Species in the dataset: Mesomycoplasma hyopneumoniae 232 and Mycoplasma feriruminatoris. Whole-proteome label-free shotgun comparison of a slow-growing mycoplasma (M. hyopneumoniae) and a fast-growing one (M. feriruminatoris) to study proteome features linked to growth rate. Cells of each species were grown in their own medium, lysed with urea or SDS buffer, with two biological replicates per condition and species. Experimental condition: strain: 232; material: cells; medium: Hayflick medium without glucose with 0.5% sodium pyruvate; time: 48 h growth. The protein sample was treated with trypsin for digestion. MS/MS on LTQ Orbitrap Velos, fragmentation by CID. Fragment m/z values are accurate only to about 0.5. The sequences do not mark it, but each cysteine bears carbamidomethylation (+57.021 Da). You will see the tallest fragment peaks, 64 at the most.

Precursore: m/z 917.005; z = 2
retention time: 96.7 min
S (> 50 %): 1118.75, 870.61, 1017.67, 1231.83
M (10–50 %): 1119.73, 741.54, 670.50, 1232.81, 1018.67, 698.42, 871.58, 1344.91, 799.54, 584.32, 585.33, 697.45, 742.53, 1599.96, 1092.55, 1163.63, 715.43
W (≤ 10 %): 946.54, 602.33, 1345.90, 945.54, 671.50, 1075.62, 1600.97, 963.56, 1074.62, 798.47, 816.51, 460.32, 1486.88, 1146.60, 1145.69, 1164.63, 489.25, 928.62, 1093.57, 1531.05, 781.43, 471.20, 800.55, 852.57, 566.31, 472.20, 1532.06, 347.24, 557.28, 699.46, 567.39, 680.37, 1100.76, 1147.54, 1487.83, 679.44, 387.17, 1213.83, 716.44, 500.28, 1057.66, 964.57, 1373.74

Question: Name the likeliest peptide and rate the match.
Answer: NTSGEIITFEAPILLSK - near certain

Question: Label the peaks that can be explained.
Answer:
y3 347.24
y4 460.32
y6 670.50
y7 741.54
y8 870.61
y9 1017.67
y10 1118.75
y11 1231.83
y12 1344.91
y14 1531.05
b5 489.25
b6 602.33
b7 715.43
b8 816.51
b9 963.56
b10 1092.55
b11 1163.63
b13 1373.74
b14 1486.88
b15 1599.96
y8-18 852.57
y10-18 1100.76
y11-18 1213.83
b5-18 471.20
b6-18 584.32
b7-18 697.45
b7-17 698.42
b8-18 798.47
b8-17 799.54
b9-18 945.54
b9-17 946.54
b10-18 1074.62
b10-17 1075.62
b11-18 1145.69
b11-17 1146.60
y6 iso1 671.50
b7-17 iso1 699.46
b7 iso1 716.44
y7 iso1 742.53
b8-17 iso1 800.55
y8 iso1 871.58
b9 iso1 964.57
y9 iso1 1018.67
b10 iso1 1093.57
y10 iso1 1119.73
b11-17 iso1 1147.54
b11 iso1 1164.63
y11 iso1 1232.81
y12 iso1 1345.90
b14 iso1 1487.83
y14 iso1 1532.06

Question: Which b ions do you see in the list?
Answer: b5, b6, b7, b8, b9, b10, b11, b13, b14 and b15.

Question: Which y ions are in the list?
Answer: y3, y4, y6, y7, y8, y9, y10, y11, y12 and y14.

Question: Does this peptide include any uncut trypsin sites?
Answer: Zero.

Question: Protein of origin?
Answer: Large ribosomal subunit protein uL24 (rplX, Q601K3, Mesomycoplasma hyopneumoniae), residues 52 to 68.